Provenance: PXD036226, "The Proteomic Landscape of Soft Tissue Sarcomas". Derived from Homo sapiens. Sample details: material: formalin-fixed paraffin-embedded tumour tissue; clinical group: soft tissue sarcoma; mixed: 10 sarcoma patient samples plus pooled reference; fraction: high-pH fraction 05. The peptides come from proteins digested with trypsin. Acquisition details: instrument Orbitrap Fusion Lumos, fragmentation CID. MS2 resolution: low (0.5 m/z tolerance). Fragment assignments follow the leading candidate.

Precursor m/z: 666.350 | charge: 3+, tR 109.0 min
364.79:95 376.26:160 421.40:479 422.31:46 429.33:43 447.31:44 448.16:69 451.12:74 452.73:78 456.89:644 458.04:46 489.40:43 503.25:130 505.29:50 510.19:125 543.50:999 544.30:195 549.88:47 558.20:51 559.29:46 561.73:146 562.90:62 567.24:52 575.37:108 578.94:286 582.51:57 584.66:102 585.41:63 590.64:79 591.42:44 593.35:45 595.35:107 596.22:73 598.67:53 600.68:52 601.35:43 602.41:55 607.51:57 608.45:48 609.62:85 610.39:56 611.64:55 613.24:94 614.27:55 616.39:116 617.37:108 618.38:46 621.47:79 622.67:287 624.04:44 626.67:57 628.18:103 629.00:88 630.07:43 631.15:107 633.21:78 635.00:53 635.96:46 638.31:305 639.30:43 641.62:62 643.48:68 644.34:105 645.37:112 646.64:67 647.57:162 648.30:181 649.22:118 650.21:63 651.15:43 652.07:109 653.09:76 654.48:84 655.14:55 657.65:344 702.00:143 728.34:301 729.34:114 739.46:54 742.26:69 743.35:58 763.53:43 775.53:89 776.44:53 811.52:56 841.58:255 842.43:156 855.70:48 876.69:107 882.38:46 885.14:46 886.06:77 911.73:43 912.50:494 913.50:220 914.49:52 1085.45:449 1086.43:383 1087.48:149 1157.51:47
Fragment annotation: 421.40 = b6++; 429.33 = b2; 448.16 = y3; 456.89 = b7++; 543.50 = y8++; 558.20 = b3; 578.94 = y9++; 595.35 = y4; 628.18 = b10++; 702.00 = b11++; 728.34 = b5; 729.34 = b5 13C; 742.26 = y5; 775.53 = b12++; 841.58 = b6; 842.43 = b6 13C; 912.50 = b7; 913.50 = b7 13C; 1085.45 = y8; 1086.43 = y8 13C
Call: [+229.1629]-AQELGLAPDMFFC[+57.0215]LR
Certainty: very high, 99%
Could also be: none in contention
Modifications: a TMT 6/10/11-plex tag on the N-terminus and carbamidomethylation on C13 | Theoretical neutral mass: 1996.0113 Da | Bond coverage: 8 of 14